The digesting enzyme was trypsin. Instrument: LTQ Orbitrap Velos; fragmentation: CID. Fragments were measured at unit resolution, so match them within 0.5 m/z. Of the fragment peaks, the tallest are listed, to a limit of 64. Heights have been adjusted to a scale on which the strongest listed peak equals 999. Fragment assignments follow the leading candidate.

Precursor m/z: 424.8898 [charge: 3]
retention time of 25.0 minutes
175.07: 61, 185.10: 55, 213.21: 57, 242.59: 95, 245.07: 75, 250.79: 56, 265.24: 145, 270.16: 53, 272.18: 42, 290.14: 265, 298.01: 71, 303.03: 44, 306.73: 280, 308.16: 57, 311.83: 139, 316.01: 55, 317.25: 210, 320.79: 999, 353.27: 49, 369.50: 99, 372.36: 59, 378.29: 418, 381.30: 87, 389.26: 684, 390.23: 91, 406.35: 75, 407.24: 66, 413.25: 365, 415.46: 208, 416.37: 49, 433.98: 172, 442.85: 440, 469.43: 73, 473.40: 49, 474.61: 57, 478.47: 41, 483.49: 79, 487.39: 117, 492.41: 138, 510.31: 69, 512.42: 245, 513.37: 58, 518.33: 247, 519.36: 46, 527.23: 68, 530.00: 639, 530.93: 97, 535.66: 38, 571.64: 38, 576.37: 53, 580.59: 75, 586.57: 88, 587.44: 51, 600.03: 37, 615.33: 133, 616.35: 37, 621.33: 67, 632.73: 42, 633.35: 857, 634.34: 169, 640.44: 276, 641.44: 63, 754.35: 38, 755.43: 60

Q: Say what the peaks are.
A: y2 +DR = 290.14 | y3 +V = 389.26 | y4 +E = 518.33 | y5 +D = 633.35 | y5 2+ = 317.25 | b2 +IR = 270.16 | b4 +EL = 512.42 | b5 +Q = 640.44 | b5 2+ = 320.79 | b6 +D = 755.43 | b6 2+ = 378.29 | b7 2+ +E = 442.85 | b8 2+ +V = 492.41 | y2-H2O = 272.18 | y5-H2O = 615.33 | b5-H2O 2+ = 311.83 | b6-H2O 2+ = 369.50 | b7-H2O 2+ = 433.98 | b3-H2O or y6 2+ = 381.30 | y3 13C = 390.23 | b4 13C = 513.37 | y4 13C = 519.36 | y5 13C = 634.34 | b5 13C = 641.44

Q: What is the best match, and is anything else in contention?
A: IRELQDEVDR - 0.99

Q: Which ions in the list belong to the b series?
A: b2, b4, b5, b6, b7 and b8.

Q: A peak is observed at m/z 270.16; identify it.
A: The ion b2 gives the peak at m/z 270.16; it corresponds to the first 2 residues (IR), charge 1+.

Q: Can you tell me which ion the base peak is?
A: At m/z 320.79 the ion is b5 2+, which denotes the first 5 residues (IRELQ), charge 2+.